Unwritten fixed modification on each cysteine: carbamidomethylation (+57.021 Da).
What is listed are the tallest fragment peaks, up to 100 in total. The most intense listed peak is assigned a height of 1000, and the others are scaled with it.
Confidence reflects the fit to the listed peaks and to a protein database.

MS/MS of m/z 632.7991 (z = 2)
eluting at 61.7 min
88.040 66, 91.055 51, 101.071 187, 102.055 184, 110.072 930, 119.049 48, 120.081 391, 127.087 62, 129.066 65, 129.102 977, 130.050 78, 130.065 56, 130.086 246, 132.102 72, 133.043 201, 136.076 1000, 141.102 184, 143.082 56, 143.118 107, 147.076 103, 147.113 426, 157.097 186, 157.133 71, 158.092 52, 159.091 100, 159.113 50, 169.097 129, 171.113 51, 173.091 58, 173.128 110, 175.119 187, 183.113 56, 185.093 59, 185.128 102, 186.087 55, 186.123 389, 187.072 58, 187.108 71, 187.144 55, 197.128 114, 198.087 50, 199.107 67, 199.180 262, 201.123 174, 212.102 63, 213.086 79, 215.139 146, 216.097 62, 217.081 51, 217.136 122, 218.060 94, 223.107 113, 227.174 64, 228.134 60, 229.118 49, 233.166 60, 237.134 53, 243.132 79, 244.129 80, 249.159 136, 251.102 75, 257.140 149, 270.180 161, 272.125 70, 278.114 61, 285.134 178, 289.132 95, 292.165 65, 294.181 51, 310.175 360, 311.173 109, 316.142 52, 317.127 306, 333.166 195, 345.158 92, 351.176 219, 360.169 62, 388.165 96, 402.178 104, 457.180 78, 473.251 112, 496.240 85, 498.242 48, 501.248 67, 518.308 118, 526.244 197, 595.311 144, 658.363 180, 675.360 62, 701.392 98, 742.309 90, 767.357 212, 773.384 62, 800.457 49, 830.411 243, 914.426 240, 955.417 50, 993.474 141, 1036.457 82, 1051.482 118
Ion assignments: 88.040 -> imm(D), 102.055 -> imm(E), 110.072 -> imm(H), 120.081 -> imm(F), 129.102 -> y1-H2O, 130.086 -> y1-NH3, 136.076 -> imm(Y), 147.113 -> y1, 186.123 -> a2, 272.125 -> internal-GDV, 292.165 -> y2-H2O, 310.175 -> y2, 333.166 -> b3-H2O, 351.176 -> b3, 457.180 -> internal-HFGD, 496.240 -> y4, 498.242 -> b4, 526.244 -> y9²⁺, 595.311 -> y5, 767.357 -> y7, 914.426 -> y8, 955.417 -> b9, 1051.482 -> y9
Candidate sequences:
1. NVHFGDVGEYK: high
Modified residues: none | Formula: C57H81N15O18 | Precursor error: -3.8 ppm | Explained intensity: 47% | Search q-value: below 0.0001 | Organism: Danio rerio | Measured neutral mass: 1263.584 Da

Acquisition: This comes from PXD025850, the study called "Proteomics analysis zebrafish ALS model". The sample analysed here came from Danio rerio. Larvae lysed, TCA/acetone precipitation, urea, DTT reduction, iodoacetamide alkylation, trypsin digestion, C18 ZipTip cleanup; Easy-nLC II nanoLC on C18 column coupled to Q Exactive, data-dependent top17, 140 min gradient. Conditions of this sample: material: whole larvae; time: 6 days post fertilization. Proteins were cut into peptides with trypsin. The instrument in this experiment was Q Exactive.